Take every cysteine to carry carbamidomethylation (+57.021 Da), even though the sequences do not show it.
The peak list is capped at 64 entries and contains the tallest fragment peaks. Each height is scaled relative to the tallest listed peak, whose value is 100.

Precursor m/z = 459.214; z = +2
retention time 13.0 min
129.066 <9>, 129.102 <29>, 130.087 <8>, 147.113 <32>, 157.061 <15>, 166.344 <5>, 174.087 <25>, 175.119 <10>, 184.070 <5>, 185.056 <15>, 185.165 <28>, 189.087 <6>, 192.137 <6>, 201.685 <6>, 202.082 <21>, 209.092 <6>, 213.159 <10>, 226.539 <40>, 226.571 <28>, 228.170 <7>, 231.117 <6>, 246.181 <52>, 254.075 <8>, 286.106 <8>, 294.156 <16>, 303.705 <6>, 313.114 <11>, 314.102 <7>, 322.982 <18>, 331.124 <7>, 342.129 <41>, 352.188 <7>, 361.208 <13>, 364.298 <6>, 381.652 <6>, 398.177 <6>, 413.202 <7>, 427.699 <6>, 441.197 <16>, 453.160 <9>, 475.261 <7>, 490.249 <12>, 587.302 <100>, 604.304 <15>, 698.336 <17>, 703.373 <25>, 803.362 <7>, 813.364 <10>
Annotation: 147.113 -> y1 +K, 246.181 -> y2 +V, 361.208 -> y3 +D, 490.249 -> y4 +E, 587.302 -> y5 +P, 294.156 -> y5++, 202.082 -> b2 +NS, 331.124 -> b3 +E, 129.102 -> y1-H2O, 130.087 -> y1-NH3, 228.170 -> y2-H2O, 698.336 -> y6-H2O, 184.070 -> b2-H2O, 185.056 -> b2-NH3, 313.114 -> b3-H2O, 314.102 -> b3-NH3, 174.087 -> a2, 342.129 -> int. PED, 441.197 -> int. PEDV
Plausible peptides:
1. NSEPEDVK | secure, 99%
Chemical formula: C37H60N10O17 | Monoisotopic mass: 916.4138 Da | Backbone bonds with an ion: 6 of 7 | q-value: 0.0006 | Neutral mass: 916.413 Da

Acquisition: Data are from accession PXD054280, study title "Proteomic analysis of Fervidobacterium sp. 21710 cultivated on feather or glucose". Experimental condition: organism: Fervidobacterium sp; strain: DSM 21710; genome: CP126500. Proteolysis was carried out with trypsin. MS instrument: Orbitrap Exploris 480.